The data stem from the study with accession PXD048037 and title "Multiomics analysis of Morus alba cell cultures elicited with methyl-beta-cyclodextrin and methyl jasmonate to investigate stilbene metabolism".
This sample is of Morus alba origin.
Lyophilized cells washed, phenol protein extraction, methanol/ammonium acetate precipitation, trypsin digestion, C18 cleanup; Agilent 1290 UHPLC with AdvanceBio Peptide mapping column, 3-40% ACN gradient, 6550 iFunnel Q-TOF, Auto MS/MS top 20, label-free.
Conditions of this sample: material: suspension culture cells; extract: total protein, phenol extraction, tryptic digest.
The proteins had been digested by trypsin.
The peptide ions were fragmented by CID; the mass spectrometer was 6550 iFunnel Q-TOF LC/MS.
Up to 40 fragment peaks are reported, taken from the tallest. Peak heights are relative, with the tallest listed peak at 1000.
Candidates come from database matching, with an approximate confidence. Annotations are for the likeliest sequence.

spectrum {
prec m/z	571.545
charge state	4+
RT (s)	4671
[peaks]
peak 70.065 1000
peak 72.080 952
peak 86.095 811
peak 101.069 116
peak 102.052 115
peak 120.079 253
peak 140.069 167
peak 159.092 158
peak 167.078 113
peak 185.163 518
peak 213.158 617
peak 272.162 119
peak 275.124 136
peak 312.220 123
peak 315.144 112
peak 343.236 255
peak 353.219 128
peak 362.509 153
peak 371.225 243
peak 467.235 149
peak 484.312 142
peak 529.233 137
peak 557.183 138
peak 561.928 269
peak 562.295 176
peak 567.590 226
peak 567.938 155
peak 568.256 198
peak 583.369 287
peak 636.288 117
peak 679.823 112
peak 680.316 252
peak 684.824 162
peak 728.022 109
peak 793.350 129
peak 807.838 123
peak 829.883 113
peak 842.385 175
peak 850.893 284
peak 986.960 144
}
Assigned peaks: -
Likeliest peptide: no confident match
Observed mass: 2282.151 Da